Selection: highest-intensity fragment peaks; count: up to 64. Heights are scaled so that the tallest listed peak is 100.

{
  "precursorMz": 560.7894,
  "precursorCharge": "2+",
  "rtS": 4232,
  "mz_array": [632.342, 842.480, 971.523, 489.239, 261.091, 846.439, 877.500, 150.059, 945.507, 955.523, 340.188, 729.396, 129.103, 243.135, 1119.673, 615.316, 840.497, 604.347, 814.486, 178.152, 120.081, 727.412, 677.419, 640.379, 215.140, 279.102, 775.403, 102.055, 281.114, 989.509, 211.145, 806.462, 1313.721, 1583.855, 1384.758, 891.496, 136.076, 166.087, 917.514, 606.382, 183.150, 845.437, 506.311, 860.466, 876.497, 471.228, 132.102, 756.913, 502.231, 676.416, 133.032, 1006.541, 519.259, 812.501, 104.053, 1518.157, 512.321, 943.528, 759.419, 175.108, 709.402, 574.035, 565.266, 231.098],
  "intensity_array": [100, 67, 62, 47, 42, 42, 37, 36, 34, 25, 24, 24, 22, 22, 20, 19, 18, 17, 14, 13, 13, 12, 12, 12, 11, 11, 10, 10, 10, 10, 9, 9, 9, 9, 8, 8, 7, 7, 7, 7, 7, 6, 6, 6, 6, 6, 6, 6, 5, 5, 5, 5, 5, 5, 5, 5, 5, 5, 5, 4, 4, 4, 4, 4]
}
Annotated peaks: imm(E) = 102.055; imm(M) = 104.053; imm(F) = 120.081; y1 = 150.059; int. IP-CO = 183.150; int. IP = 211.145; int. LE-CO = 215.140; int. LE = 243.135; y2-H2O = 261.091; y2 = 279.102; int. PLE = 340.188; y4-H2O = 471.228; y4 = 489.239; b4-NH3 = 502.231; b4 = 519.259; a5 = 604.347; b5-NH3 = 615.316; b5 = 632.342; b6 = 729.396; a7 = 814.486; b7 = 842.480; a8 = 943.528; b8 = 971.523
Proposed sequence: KEFNIPLEM, confident, 99%
Elemental formula: C51H81N11O15S
Mass error: +0.7 ppm
Intensity explained: 56%
Bonds covered: 5 of 8
Taxon: Homo sapiens
Measured neutral mass: 1119.564 Da

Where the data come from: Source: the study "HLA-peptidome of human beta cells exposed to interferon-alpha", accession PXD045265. The sample under study is from Homo sapiens. Conditions of this sample: strain: ECN90 beta-cell line; material: pancreatic beta cells; treatment: interferon-alpha; fraction: odd HPLC fractions pool. The experiment did not involve protease digestion of the sample. Spectra from Q Exactive HF.